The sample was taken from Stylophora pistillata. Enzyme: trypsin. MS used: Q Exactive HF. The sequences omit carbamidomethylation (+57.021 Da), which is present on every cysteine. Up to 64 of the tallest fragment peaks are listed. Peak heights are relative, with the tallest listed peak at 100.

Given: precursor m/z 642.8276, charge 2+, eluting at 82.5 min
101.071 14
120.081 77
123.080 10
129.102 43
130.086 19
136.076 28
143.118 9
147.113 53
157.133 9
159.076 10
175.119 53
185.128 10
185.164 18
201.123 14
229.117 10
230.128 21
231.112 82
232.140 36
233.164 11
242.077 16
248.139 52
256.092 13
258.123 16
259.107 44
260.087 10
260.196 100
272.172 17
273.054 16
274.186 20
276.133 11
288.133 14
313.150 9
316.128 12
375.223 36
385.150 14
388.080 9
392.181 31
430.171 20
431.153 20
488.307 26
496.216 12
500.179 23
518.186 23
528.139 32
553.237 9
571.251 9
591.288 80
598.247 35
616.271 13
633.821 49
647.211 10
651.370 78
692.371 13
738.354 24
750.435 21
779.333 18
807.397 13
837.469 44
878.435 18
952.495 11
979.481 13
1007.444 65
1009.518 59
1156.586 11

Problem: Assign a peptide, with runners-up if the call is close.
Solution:
1. QFGDSVYLDIK (firm)

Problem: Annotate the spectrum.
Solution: 101.071 [a1+], 120.081 [Imm-F], 129.102 [y1-H2O+], 130.086 [y1-NH3+], 136.076 [Imm-Y], 147.113 [y1+], 201.123 [int. LD-CO], 229.117 [int. LD], 242.077 [int. GDS-H2O], 248.139 [a2+], 258.123 [b2-H2O+], 259.107 [b2-NH3+], 260.087 [int. GDS], 260.196 [y2+], 276.133 [b2+], 316.128 [b3-NH3+], 375.223 [y3+], 392.181 [int. YLD], 430.171 [b4-H2O+], 431.153 [b4-NH3+], 488.307 [y4+], 518.186 [b5-NH3+], 616.271 [b6-H2O+], 633.821 [parent-H2O++], 651.370 [y5+], 750.435 [y6+], 779.333 [b7-H2O+], 837.469 [y7+], 952.495 [y8+], 1007.444 [b9-H2O+], 1009.518 [y9+], 1156.586 [y10+]

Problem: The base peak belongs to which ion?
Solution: m/z 260.196 is identified as y2+, representing the last 2 residues (IK), charge 1+.

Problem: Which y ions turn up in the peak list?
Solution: y1, y2, y3, y4, y5, y6, y7, y8, y9 and y10.